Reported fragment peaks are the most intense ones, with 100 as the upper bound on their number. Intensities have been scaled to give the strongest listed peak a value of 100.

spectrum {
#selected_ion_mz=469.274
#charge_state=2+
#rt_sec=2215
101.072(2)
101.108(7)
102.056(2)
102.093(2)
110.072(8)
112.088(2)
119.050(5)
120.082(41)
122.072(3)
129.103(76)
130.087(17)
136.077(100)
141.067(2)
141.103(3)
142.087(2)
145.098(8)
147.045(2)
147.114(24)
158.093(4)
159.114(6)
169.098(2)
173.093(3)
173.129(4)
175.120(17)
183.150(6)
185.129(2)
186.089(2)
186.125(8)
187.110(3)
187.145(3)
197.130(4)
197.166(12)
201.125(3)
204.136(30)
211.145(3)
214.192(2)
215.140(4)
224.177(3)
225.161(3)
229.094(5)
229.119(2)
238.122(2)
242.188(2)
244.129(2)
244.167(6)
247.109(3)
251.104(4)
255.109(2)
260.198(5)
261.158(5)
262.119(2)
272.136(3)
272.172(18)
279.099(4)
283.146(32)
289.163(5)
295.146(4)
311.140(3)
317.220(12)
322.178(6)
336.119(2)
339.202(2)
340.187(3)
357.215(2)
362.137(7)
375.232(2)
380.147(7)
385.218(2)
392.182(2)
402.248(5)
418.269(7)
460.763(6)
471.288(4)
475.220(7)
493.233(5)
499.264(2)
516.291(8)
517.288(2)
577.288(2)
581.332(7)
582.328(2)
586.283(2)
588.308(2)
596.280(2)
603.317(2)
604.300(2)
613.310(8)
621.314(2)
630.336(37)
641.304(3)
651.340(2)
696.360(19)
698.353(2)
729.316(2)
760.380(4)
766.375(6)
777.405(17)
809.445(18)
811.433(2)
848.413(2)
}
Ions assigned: 147.114 y(1); 204.136 y(2); 317.220 y(3); 418.269 y(4); 581.332 y(5); 696.360 y(6); 809.445 y(7); 242.188 b(2); 357.215 b(3); 129.103 y(1)-H2O; 130.087 y(1)-NH3; 186.125 y(2)-H2O; 187.110 y(2)-NH3; 201.125 y(4)-NH3++; 224.177 b(2)-H2O; 225.161 b(2)-NH3; 339.202 b(3)-H2O; 340.187 b(3)-NH3; 603.317 b(5)-H2O; 604.300 b(5)-NH3; 101.108 a(1); 214.192 a(2); 460.763 parent-NH3++; 362.137 internal-DYT-H2O; 380.147 internal-DYT; 392.182 internal-LDY; 493.233 internal-LDYT; 136.077 imm Y
Best candidate: KLDYTLGK
Confidence: 99%
PTMs: none | Chemical formula: C43H72N10O13 | Monoisotopic mass: 936.5280 Da | Intensity explained: 49% | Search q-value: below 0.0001 | Protein's organism: Candida albicans | Stretches of unproven order: none

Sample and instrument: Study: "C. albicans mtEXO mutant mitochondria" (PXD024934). Sample origin: Candida albicans. Sample details: material: isolated mitochondria; extract: FASP trypsin digest. The digest was prepared with trypsin. Note that the data were acquired on LTQ Orbitrap Elite with HCD fragmentation.